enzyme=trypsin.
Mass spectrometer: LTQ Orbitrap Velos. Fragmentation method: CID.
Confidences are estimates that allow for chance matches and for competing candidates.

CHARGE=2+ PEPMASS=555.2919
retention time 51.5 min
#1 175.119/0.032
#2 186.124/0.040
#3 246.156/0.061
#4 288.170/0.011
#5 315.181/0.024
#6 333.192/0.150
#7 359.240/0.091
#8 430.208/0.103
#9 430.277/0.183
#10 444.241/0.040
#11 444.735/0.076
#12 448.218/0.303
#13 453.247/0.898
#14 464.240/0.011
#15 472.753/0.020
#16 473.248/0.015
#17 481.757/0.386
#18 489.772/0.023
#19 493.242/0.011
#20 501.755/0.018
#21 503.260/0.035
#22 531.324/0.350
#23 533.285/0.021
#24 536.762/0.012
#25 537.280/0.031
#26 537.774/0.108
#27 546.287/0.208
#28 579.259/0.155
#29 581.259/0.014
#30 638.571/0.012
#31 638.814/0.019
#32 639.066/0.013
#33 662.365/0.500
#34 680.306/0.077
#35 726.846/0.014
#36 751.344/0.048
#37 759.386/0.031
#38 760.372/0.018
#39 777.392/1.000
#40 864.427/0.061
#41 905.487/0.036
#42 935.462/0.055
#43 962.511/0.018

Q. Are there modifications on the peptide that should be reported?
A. Negative.

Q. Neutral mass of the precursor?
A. Mass (neutral) 1108.569 Da, computed as (m/z − 1.00728) × 2.

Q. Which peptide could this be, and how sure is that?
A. FGKDMTALAR
Certainty: almost certain
Not ruled out: none in contention

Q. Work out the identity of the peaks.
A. 777.392 = y7; 453.247 = y8^2+; 662.365 = y6; 481.757 = y9^2+; 531.324 = y5; 448.218 = b4; 546.287 = precursor-18^2+; 430.277 = y4; 579.259 = b5; 333.192 = b3; 430.208 = b4-18; 359.240 = y3; 680.306 = b6; 444.735 = y8-17^2+; 864.427 = b8; 246.156 = y2; 935.462 = b9; 751.344 = b7; 444.241 = y8-18^2+; 186.124 = int GK; 905.487 = y8; 175.119 = y1; 759.386 = y7-18; 315.181 = b3-18; 472.753 = y9-18^2+; 760.372 = y7-17; 962.511 = y9; 473.248 = y9-17^2+